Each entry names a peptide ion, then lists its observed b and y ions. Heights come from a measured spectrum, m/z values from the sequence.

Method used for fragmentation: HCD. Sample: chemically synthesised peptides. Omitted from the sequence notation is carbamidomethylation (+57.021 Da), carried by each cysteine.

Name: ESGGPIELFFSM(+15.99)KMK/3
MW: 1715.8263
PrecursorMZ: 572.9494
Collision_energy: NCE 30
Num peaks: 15
147.113 32 y1
394.196 14 y6(2+)
467.730 26 y7(2+)
524.272 36 y8(2+)
588.793 92 y9(2+)
640.316 42 y5
645.335 49 y10(2+)
693.862 100 y11(2+)
722.372 30 y12(2+)
750.883 55 y13(2+)
787.384 45 y6
794.399 11 y14(2+)
934.453 44 y7
1047.537 12 y8
1176.579 32 y9

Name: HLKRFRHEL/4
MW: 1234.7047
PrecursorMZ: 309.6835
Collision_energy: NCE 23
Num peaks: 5
132.102 21 y1
325.863 50 b7(3+)
368.877 100 b8(3+)
419.762 31 b6(2+)
493.288 14 y7(2+)

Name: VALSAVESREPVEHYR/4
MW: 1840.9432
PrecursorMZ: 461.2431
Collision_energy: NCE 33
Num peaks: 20
171.113 41 b2
175.119 34 y1
238.124 4 y3(2+)
284.197 1 b3
338.182 9 y2
400.706 3 y6(2+)
434.546 1 y10(3+)
467.569 6 y11(3+)
475.241 18 y3
543.278 4 y8(2+)
586.794 41 y9(2+)
604.284 9 y4
651.315 48 y10(2+)
700.849 43 y11(2+)
703.352 4 y5
736.368 40 y12(2+)
779.884 100 y13(2+)
800.405 12 y6
836.426 3 y14(2+)
929.448 3 y7

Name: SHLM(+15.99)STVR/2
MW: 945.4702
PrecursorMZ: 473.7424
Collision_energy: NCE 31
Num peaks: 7
175.119 29 y1
225.098 100 b2
338.182 28 b3
430.226 25 y7(2+)
462.267 9 y4
609.302 13 y5
722.387 59 y6

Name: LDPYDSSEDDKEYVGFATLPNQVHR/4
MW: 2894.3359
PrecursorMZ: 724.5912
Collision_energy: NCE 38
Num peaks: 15
175.119 25 y1
229.118 9 b2
312.178 9 y2
375.704 15 y6(2+)
411.246 7 y3
539.305 8 y4
653.348 12 y5
750.401 100 y6
751.399 38 y13(2+)
863.485 9 y7
937.481 2 y16(2+)
964.532 12 y8
1035.569 8 y9
1182.638 3 y10
1239.659 8 y11

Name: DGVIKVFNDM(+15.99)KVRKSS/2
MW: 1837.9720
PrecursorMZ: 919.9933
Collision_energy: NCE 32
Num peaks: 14
272.124 100 b3
385.208 27 b4
477.278 14 y4
612.372 35 b6
727.893 18 y12(2+)
784.435 18 y13(2+)
823.956 13 b14(2+)
851.477 14 y7
862.480 22 y15(2+)
1080.547 19 y9
1227.615 44 y10
1263.640 10 b11
1326.683 31 y11
1454.778 15 y12

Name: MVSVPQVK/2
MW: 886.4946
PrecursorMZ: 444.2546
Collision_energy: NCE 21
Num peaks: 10
147.113 2 y1
231.116 38 b2
246.181 1 y2
318.148 4 b3
378.734 1 y7(2+)
417.217 1 b4
471.293 26 y4
570.361 5 y5
657.393 100 y6
756.461 15 y7

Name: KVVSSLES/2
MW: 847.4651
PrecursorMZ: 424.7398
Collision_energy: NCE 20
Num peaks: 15
106.050 27 y1
228.171 9 b2
235.092 16 y2
307.697 2 b6(2+)
327.239 15 b3
348.177 8 y3
372.219 9 b7(2+)
414.271 5 b4
435.209 1 y4
501.303 28 b5
522.241 5 y5
614.387 64 b6
621.309 13 y6
720.377 1 y7
743.430 100 b7

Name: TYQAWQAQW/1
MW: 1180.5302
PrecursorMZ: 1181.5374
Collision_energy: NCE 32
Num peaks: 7
265.118 21 b2
333.156 25 y2
393.177 82 b3
464.214 100 b4
650.293 38 b5
778.352 25 b6
849.389 33 b7

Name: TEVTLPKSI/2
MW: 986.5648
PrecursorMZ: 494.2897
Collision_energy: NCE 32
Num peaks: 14
132.102 4 y1
219.134 5 y2
231.098 99 b2
279.186 1 y5(2+)
330.166 9 b3
347.229 8 y3
379.245 1 y7(2+)
431.214 3 b4
444.282 100 y4
544.298 1 b5
557.366 16 y5
658.413 23 y6
757.482 25 y7
886.524 2 y8

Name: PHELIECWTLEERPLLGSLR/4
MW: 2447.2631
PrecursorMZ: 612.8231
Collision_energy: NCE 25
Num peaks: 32
175.119 1 y1
235.119 6 b2
360.190 5 b6(2+)
364.162 3 b3
428.254 5 y11(3+)
432.257 6 y4
440.205 11 b7(2+)
456.293 3 y8(2+)
461.937 6 y12(3+)
477.246 11 b4
520.814 23 y9(2+)
523.963 5 y13(3+)
533.245 9 b8(2+)
545.341 2 y5
577.307 11 y14(3+)
583.769 14 b9(2+)
585.336 63 y10(2+)
590.330 18 b5
620.321 3 y15(3+)
640.311 3 b10(2+)
641.878 91 y11(2+)
692.401 100 y12(2+)
704.832 2 b11(2+)
719.372 15 b6
785.441 39 y13(2+)
847.404 1 b13(2+)
865.456 11 y14(2+)
879.403 21 b7
929.978 3 y15(2+)
952.472 1 b15(2+)
1065.482 5 b8
1166.530 2 b9

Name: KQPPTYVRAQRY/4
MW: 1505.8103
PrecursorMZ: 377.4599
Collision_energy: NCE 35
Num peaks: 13
182.081 10 y1
257.161 7 b2
319.175 3 y7(3+)
338.182 9 y2
347.193 13 y5(2+)
354.214 32 b3
396.727 100 y6(2+)
451.266 4 b4
466.241 3 y3
478.259 78 y7(2+)
528.783 36 y8(2+)
537.278 11 y4
577.309 13 y9(2+)